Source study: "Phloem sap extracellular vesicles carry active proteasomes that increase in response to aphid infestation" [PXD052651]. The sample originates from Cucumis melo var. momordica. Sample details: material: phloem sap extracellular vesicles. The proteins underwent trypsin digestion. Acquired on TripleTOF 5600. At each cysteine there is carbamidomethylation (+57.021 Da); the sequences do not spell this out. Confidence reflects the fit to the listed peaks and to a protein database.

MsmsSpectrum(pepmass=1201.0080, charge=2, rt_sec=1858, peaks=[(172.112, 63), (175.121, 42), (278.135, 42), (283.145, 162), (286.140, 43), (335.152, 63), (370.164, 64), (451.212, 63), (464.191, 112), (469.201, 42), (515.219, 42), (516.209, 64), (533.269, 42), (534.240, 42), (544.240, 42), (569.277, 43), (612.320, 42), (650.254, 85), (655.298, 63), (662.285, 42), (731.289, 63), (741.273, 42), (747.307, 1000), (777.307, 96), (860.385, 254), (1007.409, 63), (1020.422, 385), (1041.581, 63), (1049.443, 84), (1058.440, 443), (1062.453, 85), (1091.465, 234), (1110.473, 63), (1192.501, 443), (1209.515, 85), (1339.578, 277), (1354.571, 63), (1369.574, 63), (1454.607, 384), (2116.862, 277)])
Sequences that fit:
* VGEPGQSYEDFTACLPADECR [99%]
Modifications: only the fixed ones
Elemental formula: C100H149N27O38S2
Cleavages seen: 13 of 20
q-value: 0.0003
Protein match: Actin-depolymerizing factor 2 (E5676_scaffold968G00480, A0A5D3BVR3)
Residues: 46-66
Protein's organism: Cucumis melo
Residues whose order the peaks leave open: V1-E3, P4-S7, Y8-E9, A17-D18
Peaks accounted for: y1+ 175.121, b3+ 286.140, y2+ 335.152, y3+ 464.191, y5+ 650.254, b7+ 655.298, y6+ 747.307, y7+ 860.385, y8+ 1020.422, y18-H2O++ 1049.443, y18++ 1058.440, b10+ 1062.453, y9+ 1091.465, y10+ 1192.501, b11+ 1209.515, y11+ 1339.578, y12+ 1454.607